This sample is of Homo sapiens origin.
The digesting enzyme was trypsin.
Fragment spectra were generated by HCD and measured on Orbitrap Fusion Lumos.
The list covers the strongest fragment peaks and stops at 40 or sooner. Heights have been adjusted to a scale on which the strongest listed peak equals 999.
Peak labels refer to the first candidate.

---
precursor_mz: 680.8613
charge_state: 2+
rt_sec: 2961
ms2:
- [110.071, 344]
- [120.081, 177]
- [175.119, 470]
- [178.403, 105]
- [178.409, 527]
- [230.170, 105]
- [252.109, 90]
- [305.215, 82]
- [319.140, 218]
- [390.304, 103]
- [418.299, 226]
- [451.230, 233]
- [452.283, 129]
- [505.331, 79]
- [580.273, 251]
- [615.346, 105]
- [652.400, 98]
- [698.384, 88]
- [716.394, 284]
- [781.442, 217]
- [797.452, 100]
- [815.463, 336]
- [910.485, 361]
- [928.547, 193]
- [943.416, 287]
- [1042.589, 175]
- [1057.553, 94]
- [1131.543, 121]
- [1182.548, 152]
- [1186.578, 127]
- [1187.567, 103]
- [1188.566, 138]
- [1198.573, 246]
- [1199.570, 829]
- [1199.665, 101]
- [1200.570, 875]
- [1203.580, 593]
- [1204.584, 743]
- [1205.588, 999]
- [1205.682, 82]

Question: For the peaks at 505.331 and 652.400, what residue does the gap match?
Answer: Delta = 147.069; match: phenylalanine (F) (residue mass 147.068).

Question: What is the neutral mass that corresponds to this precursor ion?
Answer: Subtract 1.00728 from the m/z and multiply the result by 2: 1359.708 Da.

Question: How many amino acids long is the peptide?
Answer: Its length is 8 residues.

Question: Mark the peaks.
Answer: imm(F) at 120.081 | y1 at 175.119 | cleaved tag at 305.215 | a1 at 390.304 | b1 at 418.299 | y3 at 451.230 | b2 at 505.331 | y4 at 580.273 | b3 at 652.400 | b4 at 781.442 | b5 at 910.485 | y7 at 943.416 | b6 at 1057.553

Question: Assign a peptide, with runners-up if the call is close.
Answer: [+304.2071]-ISFEEFER
Est. probability: 0.90

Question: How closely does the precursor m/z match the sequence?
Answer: m/z calculated: 680.8570. Resulting error: +6.3 ppm.

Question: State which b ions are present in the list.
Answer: b1, b2, b3, b4, b5 and b6.